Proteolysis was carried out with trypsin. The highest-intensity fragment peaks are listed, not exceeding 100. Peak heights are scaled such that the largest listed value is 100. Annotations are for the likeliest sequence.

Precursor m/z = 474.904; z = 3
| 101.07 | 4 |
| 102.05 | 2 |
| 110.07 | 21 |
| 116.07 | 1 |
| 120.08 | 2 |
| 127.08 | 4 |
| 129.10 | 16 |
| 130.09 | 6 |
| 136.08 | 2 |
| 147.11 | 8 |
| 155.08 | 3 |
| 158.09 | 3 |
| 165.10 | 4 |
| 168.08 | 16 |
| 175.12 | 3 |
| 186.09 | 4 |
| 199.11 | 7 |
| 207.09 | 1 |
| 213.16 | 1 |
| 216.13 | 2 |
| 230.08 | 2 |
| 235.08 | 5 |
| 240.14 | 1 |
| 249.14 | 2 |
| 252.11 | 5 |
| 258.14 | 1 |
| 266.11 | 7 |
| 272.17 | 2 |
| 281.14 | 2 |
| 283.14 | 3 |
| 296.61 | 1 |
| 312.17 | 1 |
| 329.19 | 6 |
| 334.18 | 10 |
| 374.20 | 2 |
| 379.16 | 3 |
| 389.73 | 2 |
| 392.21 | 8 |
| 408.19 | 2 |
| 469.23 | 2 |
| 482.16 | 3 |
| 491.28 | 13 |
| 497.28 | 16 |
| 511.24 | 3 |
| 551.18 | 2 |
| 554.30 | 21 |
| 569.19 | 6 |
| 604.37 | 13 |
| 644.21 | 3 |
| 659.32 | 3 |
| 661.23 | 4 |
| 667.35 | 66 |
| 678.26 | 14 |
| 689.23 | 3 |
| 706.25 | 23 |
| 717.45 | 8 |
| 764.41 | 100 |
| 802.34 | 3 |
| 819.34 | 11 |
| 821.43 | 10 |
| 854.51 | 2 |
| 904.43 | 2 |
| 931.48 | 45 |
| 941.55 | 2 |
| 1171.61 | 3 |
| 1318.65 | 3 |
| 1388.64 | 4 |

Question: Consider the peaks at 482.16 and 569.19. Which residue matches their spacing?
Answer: Measured gap 87.03 versus residue mass 87.03: a match to serine (S).

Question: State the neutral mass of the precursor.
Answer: Evaluating 3 × (m/z − 1.00728) gives 1421.690 Da.

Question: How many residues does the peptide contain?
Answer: The peptide is 13 residues long.

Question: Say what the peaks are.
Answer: 147.11: y1+, 392.21: y4+, 491.28: y5+, 604.37: y6+, 717.45: y7+, 854.51: y8+, 941.55: y9+, 1171.61: y11+, 252.11: b2+, 482.16: b4+, 569.19: b5+, 706.25: b6+, 819.34: b7+, 130.09: y1-NH3+, 216.13: y2-H2O+, 374.20: y4-H2O+, 235.08: b2-NH3+, 551.18: b5-H2O+, 689.23: b6-NH3+, 678.26: a6+, 469.23: precursor-NH3+++, 240.14: VGT-H2O internal, 258.14: VGT internal, 110.07: Imm-H

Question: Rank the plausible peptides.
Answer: NHDDSHLIVGTSK - 99%

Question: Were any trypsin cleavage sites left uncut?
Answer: Zero.